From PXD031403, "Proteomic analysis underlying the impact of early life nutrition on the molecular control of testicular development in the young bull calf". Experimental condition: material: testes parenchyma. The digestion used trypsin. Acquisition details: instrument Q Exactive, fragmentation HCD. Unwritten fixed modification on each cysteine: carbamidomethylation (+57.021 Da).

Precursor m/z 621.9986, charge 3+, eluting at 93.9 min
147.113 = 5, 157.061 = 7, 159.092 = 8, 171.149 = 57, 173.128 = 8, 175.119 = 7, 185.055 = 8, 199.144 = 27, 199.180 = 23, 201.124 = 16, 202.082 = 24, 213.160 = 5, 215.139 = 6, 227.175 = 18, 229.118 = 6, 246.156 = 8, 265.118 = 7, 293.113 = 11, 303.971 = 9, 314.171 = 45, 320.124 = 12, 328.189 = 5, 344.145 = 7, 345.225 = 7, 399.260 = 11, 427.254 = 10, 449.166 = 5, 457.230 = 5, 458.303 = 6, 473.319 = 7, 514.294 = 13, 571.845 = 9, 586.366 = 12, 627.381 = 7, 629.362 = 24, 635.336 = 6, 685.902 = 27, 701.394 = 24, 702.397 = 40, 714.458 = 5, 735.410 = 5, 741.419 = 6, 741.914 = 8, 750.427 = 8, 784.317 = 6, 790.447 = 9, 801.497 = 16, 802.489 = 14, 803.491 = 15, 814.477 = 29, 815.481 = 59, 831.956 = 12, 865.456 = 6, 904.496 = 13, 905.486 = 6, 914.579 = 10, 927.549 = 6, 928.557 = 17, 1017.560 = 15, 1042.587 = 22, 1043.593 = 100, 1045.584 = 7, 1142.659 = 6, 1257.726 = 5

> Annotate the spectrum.
147.113 y1+, 473.319 y4+, 714.458 y6+, 801.497 y7+, 914.579 y8+, 571.845 y10++, 1257.726 y11+, 629.362 y11++, 685.902 y12++, 750.427 y13++, 831.956 y14++, 202.082 b2+, 741.419 y13-H2O++, 741.914 y13-NH3++, 185.055 b2-NH3+

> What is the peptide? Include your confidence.
1) SNYELN(deam)DILSQLGIRK - high

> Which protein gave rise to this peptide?
Serpin A3-1 (SERPINA3-1, Q9TTE1), residues 313 to 328 (shared; other genes: 4).

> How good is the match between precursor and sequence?
Theory gives m/z 621.9985; the error is then +0.1 ppm.

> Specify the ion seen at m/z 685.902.
m/z 685.902 corresponds to y12++, i.e. the last 12 residues (LNDILSQLGIRK), charge 2+.